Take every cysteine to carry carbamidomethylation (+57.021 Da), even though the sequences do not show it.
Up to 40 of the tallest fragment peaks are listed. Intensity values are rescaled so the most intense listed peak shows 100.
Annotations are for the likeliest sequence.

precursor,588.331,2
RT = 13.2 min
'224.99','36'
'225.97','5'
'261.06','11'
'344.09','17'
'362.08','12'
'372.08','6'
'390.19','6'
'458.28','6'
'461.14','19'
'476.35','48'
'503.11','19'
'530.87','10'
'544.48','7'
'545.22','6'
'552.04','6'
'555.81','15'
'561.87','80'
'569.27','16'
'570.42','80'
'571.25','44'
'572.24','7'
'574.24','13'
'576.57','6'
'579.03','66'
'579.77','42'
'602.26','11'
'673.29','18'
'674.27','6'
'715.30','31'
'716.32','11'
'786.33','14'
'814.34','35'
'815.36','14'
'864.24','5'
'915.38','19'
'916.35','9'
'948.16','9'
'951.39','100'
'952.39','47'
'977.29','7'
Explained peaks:
261.06	y2 +NK
390.19	y3 +E
503.11	y4 +I
602.26	y5 +V
715.30	y6 +L
814.34	y7 +V
951.39	y8 +H
476.35	y8(2+)
545.22	y9(2+) +H
224.99	b2 +SH
362.08	b3 +H
461.14	b4 +V
574.24	b5 +L
673.29	b6 +V
786.33	b7 +I
915.38	b8 +E
458.28	b8(2+)
372.08	y3-18
344.09	b3-18
579.03	parent-18(2+)
674.27	b6 13C
716.32	y6 13C
815.36	y7 13C
916.35	b8 13C
952.39	y8 13C
Plausible peptides:
- SHHVLVIENK: very strong, 99%
Molecular formula: C52H86N16O15
Calculated monoisotopic mass: 1174.6459 Da
Matched intensity: 63%
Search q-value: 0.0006
Observed mass: 1174.647 Da

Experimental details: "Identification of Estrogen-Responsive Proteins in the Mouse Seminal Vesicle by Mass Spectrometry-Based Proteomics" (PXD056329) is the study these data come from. Source species: Mus musculus. Sample details: strain: CD-1; material: seminal vesicle; health: orchidectomized; treatment: vehicle (corn oil); time: 5 days daily injection, 24 h after last dose. enzyme=trypsin. Instrument for these spectra: LTQ Orbitrap Velos. MS2 resolution: low (0.5 m/z tolerance).